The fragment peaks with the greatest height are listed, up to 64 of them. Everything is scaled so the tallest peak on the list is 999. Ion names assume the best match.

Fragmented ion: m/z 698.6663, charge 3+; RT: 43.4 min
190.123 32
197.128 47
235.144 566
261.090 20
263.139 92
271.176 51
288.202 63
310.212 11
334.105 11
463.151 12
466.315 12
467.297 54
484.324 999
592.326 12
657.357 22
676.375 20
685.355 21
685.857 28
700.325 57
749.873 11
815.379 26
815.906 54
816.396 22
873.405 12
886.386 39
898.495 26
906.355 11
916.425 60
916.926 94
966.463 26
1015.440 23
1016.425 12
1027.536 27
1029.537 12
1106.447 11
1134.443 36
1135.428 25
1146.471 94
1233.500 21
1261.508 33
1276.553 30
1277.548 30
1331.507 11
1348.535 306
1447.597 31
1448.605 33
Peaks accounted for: PV internal 197.128, a2 235.144, ME internal 261.090, b2 263.139, y2-NH3 271.176, y2 288.202, PVL internal 310.212, SDM internal 334.105, SDME internal 463.151, y4-H2O 466.315, y4-NH3 467.297, y4 484.324, y10 2+ 592.326, y12 2+ 685.355, y12 2+ isotope 685.857, y13 2+ 749.873, y8 898.495, y16 2+ 916.425, y16 2+ isotope 916.926, y9 1027.536
Interpretation: YVSDMEADREAEVDPVLR
P(correct): 0.90
Next best: none
Modified residues: none; Molecular formula: C88H140N24O33S; Matched intensity: 68%; Bonds covered: 8 of 17; Protein match: Paraflagellar rod protein (LMXM_07_0310, E9AL41); Position in protein: 635-652; Precursor neutral mass: 2092.977 Da; Residues whose order the peaks leave open: Y1-V2, S3-M5, A7-D8, A11-D14, P15-V16, L17-R18

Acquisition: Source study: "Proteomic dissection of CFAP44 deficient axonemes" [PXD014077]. The sample comes from Leishmania mexicana MHOM/GT/2001/U1103. Sample details: strain: MHOM/GT/2001/U1103 Cas9 T7; material: flagellar skeletons (axonemes) of promastigotes; genotype: parental (Cas9 T7); extract: detergent- and salt-insoluble flagellar skeleton fraction. The peptides come from proteins digested with trypsin. Fragment spectra were generated by HCD and measured on Q Exactive.